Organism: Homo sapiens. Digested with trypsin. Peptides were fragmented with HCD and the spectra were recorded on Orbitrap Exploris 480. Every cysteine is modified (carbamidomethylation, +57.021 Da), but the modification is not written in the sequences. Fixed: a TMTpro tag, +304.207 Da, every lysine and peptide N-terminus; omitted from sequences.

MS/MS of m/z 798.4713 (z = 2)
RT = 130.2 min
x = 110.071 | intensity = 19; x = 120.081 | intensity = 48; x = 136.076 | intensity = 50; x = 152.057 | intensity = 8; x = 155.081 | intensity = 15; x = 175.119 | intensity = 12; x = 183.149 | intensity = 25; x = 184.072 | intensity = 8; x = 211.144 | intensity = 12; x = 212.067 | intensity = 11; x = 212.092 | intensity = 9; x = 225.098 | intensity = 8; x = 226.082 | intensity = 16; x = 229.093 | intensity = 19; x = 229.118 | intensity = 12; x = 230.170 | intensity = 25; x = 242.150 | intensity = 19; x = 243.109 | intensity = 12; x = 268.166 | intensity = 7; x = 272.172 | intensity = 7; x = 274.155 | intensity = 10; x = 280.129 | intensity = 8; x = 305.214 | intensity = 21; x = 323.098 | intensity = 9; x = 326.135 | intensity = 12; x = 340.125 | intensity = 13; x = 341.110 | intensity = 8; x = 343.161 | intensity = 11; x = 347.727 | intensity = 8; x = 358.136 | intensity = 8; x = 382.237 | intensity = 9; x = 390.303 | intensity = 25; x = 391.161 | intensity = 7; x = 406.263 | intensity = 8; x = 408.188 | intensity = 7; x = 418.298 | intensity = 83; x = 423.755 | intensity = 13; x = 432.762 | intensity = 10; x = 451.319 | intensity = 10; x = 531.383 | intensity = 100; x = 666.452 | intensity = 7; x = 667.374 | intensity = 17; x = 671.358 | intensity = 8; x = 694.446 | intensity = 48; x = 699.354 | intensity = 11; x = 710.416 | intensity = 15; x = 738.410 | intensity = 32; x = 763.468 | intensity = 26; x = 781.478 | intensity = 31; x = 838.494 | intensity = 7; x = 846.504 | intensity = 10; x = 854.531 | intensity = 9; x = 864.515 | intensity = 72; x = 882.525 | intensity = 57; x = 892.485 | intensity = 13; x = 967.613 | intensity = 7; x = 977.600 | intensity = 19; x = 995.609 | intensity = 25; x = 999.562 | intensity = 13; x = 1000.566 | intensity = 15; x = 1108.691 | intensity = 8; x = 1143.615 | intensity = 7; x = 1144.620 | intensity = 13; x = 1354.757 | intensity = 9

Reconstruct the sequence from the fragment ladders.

Precursor (2+) at m/z 798.4713: neutral mass 1594.928 Da.

Reading from the N-terminal end, the b series starts at a proton (1.007):
b1 418.298: +417.291 = L/I with the terminal +304.21
b2 531.383: +113.085 = L/I
b3 694.446: +163.063 = Y
b4 781.478: +87.032 = S
b5 882.525: +101.047 = T
b6 995.609: +113.084 = L/I
b7 1108.691: +113.082 = L/I
From the last b ion to the whole peptide (MH+, less water): 469.23 = residues not identified by this step

Combined: LLYSTLL{469.23}. These steps give only the mass of each gap. L is written for L/I.

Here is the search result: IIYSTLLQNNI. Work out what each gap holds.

Gap 469.23 -> QNNI (469.228)
The whole peptide comes to 1594.925 Da, against 1594.928 measured.

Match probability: 99%
Assignments: {"418.298": "b1", "531.383": "b2", "694.446": "b3", "781.478": "b4", "882.525": "b5", "995.609": "b6", "1108.691": "b7", "229.118": "y2-NH3", "343.161": "y3-NH3", "763.468": "b4-H2O", "864.515": "b5-H2O", "977.600": "b6-H2O", "390.303": "a1", "666.452": "a3", "854.531": "a5", "967.613": "a6", "229.093": "int NN", "242.150": "int LQ", "243.109": "int QN", "136.076": "immonium Y", "305.214": "intact tag"}
Likely co-fragmented peptide: TFGGAPGFPLGSPLSSPVFPR [z=3] - y1 175.119, y2 272.172, b4 667.374, b5 738.410, b7 892.485, y9 999.562, y11 1143.615